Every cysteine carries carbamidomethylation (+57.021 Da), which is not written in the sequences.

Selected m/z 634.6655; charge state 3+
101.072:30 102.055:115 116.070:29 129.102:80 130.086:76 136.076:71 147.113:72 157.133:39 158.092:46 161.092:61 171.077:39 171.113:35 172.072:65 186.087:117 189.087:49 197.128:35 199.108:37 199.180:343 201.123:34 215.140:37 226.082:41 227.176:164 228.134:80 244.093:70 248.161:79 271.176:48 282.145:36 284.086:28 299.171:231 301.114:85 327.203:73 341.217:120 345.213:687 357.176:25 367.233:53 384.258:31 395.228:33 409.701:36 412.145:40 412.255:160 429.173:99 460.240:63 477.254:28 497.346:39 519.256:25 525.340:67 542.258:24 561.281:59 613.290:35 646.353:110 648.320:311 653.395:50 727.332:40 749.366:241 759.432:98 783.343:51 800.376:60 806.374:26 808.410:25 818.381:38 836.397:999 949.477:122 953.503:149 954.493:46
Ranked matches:
- ILNALQGNEISTSTDPTK - firm, 99%
Modifications: none
Chemical formula: C80H136N22O31
Error: +0.3 ppm
Explained intensity: 85%
Bond coverage: 14 of 17
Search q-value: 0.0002
Protein: Apolipoprotein Bb, tandem duplicate 1 isoform X1 (apobb.1, A0A8M2B7H0)
Protein's organism: Danio rerio
Peak annotations:
101.072,Q immonium
102.055,E immonium
116.070,y2-NH3++
129.102,y1-H2O
130.086,y1-NH3
147.113,y1
158.092,int. NA-CO
161.092,int. ST-CO
171.077,int. ST-H2O
171.113,int. PT-CO
172.072,int. GN
186.087,int. NA
189.087,int. ST
199.108,int. PT
199.180,a2
201.123,int. IS
226.082,int. NE-H2O
227.176,b2
228.134,int. LN
244.093,int. NE
248.161,y2
299.171,int. LNA
301.114,int. GNE
327.203,y3-H2O
341.217,b3
345.213,y3
357.176,int. NEI
384.258,a4
395.228,b4-NH3
409.701,y8-H2O++
412.255,b4
429.173,int. QGNE
460.240,y4
497.346,a5
525.340,b5
561.281,y5
648.320,y6
653.395,b6
749.366,y7
818.381,y8-H2O
836.397,y8
949.477,y9
953.503,b9

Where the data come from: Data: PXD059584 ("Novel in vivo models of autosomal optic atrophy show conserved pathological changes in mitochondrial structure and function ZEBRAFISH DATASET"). Organism: Danio rerio. Conditions of this sample: material: larval heads. Proteolysis was carried out with trypsin. The instrument in this experiment was Q Exactive. Where isotope peaks gave a fragment's charge, it was converted to its singly charged m/z.